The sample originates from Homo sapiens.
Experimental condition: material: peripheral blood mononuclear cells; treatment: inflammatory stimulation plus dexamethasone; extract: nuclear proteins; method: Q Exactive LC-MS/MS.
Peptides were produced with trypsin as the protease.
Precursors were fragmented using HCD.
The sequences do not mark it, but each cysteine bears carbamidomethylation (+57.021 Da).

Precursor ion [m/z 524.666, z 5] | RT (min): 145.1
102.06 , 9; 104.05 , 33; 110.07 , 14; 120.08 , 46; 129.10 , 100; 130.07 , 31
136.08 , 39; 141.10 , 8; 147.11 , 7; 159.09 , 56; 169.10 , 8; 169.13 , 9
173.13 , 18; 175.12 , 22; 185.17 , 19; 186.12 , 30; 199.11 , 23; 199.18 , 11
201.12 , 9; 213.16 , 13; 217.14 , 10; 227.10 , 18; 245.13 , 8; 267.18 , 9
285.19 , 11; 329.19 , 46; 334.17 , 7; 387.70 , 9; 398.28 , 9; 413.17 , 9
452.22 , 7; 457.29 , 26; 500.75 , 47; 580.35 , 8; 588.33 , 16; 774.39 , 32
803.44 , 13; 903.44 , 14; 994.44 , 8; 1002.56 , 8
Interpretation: GKVLIDIREYWMDPEGEMKPGR
Match probability: 0.90
Modified residues: none; Chemical formula: C116H183N31O34S2; Protein match: Activated RNA polymerase II transcriptional coactivator p15 (SUB1, P53999); Location: 79-100; Protein's organism: Homo sapiens; Order not fixed by the main ion series: G1-K2, I5-D13, G16-E17, P20-G21
Assigned peaks:
  102.06 E immonium
  104.05 M immonium
  136.08 Y immonium
  159.09 W immonium
  169.10 b2-17
  175.12 y1
  185.17 internal-VL-28
  186.12 b2
  199.11 internal-PE-28
  213.16 internal-VL
  227.10 internal-PE
  267.18 b3-18
  285.19 b3
  329.19 y3
  334.17 y9(3+)
  387.70 y7(2+)
  398.28 b4
  413.17 internal-PEGE
  452.22 y8(2+)
  457.29 y4
  500.75 y9(2+)
  588.33 y5
  774.39 y7
  903.44 y8